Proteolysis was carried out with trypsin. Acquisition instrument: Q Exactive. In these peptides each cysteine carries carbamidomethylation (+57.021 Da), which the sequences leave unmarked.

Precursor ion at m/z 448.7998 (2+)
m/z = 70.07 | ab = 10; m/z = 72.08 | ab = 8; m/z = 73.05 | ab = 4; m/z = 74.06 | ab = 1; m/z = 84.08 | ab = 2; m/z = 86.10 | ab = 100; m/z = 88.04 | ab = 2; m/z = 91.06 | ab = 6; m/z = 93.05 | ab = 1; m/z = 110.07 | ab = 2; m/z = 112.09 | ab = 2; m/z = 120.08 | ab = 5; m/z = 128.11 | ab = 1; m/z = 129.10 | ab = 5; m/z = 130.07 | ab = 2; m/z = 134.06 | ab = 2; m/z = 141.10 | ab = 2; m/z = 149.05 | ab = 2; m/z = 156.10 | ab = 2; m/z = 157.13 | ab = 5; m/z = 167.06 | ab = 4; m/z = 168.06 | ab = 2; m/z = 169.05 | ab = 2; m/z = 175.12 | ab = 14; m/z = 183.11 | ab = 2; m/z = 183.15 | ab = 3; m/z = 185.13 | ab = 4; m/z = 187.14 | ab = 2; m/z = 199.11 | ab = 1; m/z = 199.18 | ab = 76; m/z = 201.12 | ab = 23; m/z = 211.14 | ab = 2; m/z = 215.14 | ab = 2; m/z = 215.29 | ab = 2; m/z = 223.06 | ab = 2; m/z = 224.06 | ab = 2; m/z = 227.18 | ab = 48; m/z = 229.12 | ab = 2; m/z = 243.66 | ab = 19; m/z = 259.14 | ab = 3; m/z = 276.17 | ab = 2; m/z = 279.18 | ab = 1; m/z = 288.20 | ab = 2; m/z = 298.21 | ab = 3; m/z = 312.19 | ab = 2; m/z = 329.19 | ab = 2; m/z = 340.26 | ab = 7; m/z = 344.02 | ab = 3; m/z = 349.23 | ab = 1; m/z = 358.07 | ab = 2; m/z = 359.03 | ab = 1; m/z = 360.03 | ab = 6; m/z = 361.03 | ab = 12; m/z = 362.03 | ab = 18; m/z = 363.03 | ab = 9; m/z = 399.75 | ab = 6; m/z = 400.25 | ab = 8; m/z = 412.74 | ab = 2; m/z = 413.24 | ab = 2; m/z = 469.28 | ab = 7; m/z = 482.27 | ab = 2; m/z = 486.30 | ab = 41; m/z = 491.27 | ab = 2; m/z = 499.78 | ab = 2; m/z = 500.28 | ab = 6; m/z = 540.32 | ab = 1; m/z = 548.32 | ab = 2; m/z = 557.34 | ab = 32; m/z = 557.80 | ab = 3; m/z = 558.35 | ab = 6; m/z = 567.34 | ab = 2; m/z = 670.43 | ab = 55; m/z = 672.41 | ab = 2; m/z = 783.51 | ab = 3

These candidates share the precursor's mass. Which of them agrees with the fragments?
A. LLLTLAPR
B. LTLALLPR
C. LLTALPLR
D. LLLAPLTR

Which one? D, LLLAPLTR. Totals of matched b and y ions: 7 for A, 3 for B, 5 for C and 10 for D.

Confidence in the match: firm
Interpreted peaks:
y1 +R: 175.12
y2 +T: 276.17
y4 +PL: 486.30
y4(2+): 243.66
y5 +A: 557.34
y5(2+): 279.18
y6 +L: 670.43
y7 +L: 783.51
b2 +LL: 227.18
b3 +L: 340.26
y2-NH3: 259.14
y4-NH3: 469.28
y5-NH3: 540.32
a2: 199.18
LA-CO internal: 157.13
PL-CO internal: 183.15
LA internal: 185.13
LT-CO internal: 187.14
PL internal: 211.14
LT internal: 215.14
LLA internal: 298.21
PLT internal: 312.19
P immonium: 70.07
T immonium: 74.06
L/I immonium: 86.10
R-NH3 immonium: 112.09